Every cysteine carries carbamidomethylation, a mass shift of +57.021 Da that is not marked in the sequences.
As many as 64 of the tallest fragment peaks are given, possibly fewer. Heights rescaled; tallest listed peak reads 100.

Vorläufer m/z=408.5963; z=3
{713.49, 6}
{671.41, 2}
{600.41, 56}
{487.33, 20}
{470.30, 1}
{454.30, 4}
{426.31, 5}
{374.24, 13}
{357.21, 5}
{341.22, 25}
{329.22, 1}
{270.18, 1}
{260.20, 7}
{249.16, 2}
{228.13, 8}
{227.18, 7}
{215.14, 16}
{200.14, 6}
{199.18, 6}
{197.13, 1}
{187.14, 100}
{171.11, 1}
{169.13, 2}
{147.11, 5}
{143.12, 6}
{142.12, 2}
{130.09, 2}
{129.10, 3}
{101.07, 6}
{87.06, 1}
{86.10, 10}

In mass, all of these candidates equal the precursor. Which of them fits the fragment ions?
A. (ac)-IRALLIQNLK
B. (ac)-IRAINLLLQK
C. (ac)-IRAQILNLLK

(ac)-IRAQILNLLK, labeled C.

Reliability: 90%
Peaks accounted for: 86.10 (immonium L/I) | 87.06 (immonium N) | 101.07 (immonium Q) | 129.10 (y1-18) | 130.09 (y1-17) | 147.11 (y1) | 187.14 (y3(2+)) | 199.18 (int. IL-28) | 200.14 (int. LN-28) | 227.18 (int. IL) | 228.13 (int. LN) | 260.20 (y2) | 341.22 (int. ILN) | 454.30 (int. ILNL) | 470.30 (y4-17) | 487.33 (y4) | 600.41 (y5) | 713.49 (y6)